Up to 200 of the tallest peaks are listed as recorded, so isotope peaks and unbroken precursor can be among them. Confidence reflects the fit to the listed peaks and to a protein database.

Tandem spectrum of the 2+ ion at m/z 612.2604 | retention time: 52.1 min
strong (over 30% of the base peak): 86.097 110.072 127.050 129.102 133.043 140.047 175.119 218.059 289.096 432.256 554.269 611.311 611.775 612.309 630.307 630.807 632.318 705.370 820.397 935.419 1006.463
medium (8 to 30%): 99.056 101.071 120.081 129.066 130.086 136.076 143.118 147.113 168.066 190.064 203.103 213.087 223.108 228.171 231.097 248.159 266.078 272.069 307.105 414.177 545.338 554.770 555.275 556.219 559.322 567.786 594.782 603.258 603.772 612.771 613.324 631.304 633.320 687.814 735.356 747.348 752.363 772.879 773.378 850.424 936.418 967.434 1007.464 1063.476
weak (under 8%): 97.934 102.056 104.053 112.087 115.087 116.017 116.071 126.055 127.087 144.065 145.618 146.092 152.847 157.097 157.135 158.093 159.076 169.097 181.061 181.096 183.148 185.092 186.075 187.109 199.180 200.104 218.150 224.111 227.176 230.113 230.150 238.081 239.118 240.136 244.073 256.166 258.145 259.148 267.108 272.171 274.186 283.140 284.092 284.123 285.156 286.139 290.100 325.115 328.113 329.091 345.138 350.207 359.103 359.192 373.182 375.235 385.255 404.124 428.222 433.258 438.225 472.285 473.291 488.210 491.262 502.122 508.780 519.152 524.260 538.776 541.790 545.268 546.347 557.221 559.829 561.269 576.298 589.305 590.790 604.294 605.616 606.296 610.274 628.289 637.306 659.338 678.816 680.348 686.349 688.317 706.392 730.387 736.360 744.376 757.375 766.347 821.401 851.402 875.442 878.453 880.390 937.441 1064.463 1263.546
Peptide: C(+57.02)GADDC(+57.02)LGTVR [99%]
Chemical formula: C46H78N16O19S2 | Mass error: -0.7 ppm | Intensity explained: 28% | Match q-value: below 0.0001 | Organism: Nematostella vectensis | Precursor neutral mass: 1222.506 Da | Order not shown by the fragments: none
Assignments: 289.096: b3, 175.119: y1, 86.097: imm. L/I, 432.256: y4, 218.059: b2, 133.043: a1, 935.419: y8, 820.397: y7, 705.370: y6, 1006.463: y9, 545.338: y5, 936.418: y8 isotope, 1007.464: y9 isotope, 603.258: parent-H2O^2, 190.064: a2, 1063.476: y10, 375.235: y3, 821.401: y7 isotope, 519.152: b5, 158.093: y1-NH3, 240.136: internal GTV-H2O, 433.258: y4 isotope, 404.124: b4, 274.186: y2, 112.087: imm. R-NH3, 258.145: internal GTV, 290.100: b3 isotope

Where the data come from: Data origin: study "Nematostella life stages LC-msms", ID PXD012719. Sample species: Nematostella vectensis. The digesting enzyme was trypsin. Tandem mass spectra were obtained on Q Exactive by means of HCD fragmentation.